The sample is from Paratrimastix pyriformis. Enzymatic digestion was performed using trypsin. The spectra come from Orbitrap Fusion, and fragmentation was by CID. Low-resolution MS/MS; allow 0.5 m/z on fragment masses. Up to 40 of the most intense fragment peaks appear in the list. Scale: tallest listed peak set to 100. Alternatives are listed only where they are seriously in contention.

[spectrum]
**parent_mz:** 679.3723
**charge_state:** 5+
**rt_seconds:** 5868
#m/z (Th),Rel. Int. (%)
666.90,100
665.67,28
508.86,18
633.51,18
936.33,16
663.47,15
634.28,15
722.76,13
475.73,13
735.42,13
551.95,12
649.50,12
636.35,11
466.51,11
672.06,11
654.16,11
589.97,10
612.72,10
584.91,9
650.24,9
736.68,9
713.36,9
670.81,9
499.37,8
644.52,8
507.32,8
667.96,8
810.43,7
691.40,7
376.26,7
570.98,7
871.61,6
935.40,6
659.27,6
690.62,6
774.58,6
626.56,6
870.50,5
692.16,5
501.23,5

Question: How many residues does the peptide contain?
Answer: Its length is 24 residues.

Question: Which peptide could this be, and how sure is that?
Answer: (tmt)-AEK(tmt)PAANM(ox)HVEVM(ox)IPVLAHEVEMK(tmt) (99%)

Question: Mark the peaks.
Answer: 376.26 [y1+]; 507.32 [y2+]; 636.35 [y3+]; 735.42 [y4+]; 501.23 [y6++]; 691.40 [y10++]; 935.40 [y14++]; 570.98 [b7++]; 644.52 [b8++]

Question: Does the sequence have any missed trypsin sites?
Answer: Missed cleavages: none.

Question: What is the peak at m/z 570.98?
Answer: The peak at m/z 570.98 is the ion b7++, which here means the first 7 residues (AEKPAAN), charge 2+.

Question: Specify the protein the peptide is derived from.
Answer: Pyruvate, phosphate dikinase (PPDK, A0SNX6), residues 688 to 711.

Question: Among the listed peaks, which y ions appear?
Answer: y1, y2, y3, y4, y6, y10 and y14.